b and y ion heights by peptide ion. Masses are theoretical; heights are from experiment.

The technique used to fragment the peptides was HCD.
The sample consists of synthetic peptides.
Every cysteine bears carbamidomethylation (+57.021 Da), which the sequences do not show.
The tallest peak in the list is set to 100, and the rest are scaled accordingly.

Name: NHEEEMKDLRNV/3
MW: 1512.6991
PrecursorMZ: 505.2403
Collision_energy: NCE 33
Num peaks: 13
118.086 18 y1
252.109 40 b2
372.722 14 y6^2
381.152 11 b3
388.230 12 y3
438.242 23 y7^2
501.314 53 y4
510.194 25 b4
616.341 100 y5
631.806 25 y10^2
639.237 47 b5
744.436 26 y6
770.277 12 b6

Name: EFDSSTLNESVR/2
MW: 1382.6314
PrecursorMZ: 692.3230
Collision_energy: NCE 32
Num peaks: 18
175.119 28 y1
274.187 10 y2
277.118 15 b2
359.198 1 y6^2
361.219 42 y3
392.145 8 b3
409.722 1 y7^2
453.238 1 y8^2
479.177 3 b4
490.262 30 y4
566.209 1 b5
604.305 100 y5
717.389 73 y6
818.437 89 y7
905.469 75 y8
992.501 63 y9
1107.528 83 y10
1254.596 2 y11

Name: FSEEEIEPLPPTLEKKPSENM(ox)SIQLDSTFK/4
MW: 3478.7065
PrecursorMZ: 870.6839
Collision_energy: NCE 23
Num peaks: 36
147.113 2 y1
235.108 7 b2
364.150 3 b3
482.261 5 y4
493.193 7 b4
597.288 2 y5
622.235 9 b5
710.372 2 y6
735.320 6 b6
770.395 3 y20^3
802.746 100 y21^3
806.880 4 y14^2
838.430 9 y7
840.440 3 y22^3
864.362 8 b7
870.441 93 b15^2
870.927 90 y15^2
872.791 26 y23^3
915.805 14 y24^3
953.500 10 y25^3
961.415 3 b8
996.514 9 y26^3
999.496 3 y17^2
1038.547 2 y9
1039.528 6 y27^3
1074.499 9 b9
1082.543 7 y28^3
1091.052 2 b19^2
1106.562 4 y19^2
1111.553 3 y29^3
1155.088 13 y20^2
1185.582 2 y10
1203.615 31 y21^2
1308.683 8 y23^2
1373.204 2 y24^2
1612.752 2 y14

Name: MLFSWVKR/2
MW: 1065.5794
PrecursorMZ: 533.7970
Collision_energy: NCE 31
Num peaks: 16
175.119 14 y1
245.132 48 b2
294.684 4 y4^2
303.214 6 y2
338.200 7 y5^2
392.200 6 b3
402.282 11 y3
411.735 46 y6^2
468.277 24 y7^2
479.232 2 b4
588.362 20 y4
665.312 1 b5
675.394 55 y5
764.380 1 b6
822.462 100 y6
935.546 16 y7

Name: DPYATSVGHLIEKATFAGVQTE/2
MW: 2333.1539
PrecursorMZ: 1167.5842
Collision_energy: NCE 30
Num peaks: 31
148.060 20 y1
213.087 20 b2
249.108 15 y2
376.150 44 b3
377.167 43 y3
447.187 43 b4
533.257 14 y5
548.235 34 b5
604.294 37 y6
635.267 11 b6
734.336 14 b7
751.362 25 y7
791.357 10 b8
792.407 26 b15^2
852.410 24 y8
901.460 21 b17^2
923.447 10 y9
928.416 28 b9
929.970 19 b18^2
979.505 59 b19^2
980.013 33 y19^2
1041.500 41 b10
1043.534 53 b20^2
1051.542 17 y10
1061.544 11 y20^2
1094.058 33 b21^2
1110.071 100 y21^2
1154.584 39 b11
1180.584 15 y11
1283.627 34 b12
1293.668 17 y12

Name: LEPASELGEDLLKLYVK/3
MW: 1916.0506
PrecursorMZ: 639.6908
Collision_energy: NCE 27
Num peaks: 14
147.113 6 y1
243.134 34 b2
246.181 1 y2
409.245 2 y3
438.799 2 y7^2
498.256 3 b5
589.345 4 y10^2
645.887 5 y11^2
710.408 4 y12^2
753.924 19 y13^2
789.443 8 y14^2
836.446 2 b15^2
837.969 100 y15^2
902.491 7 y16^2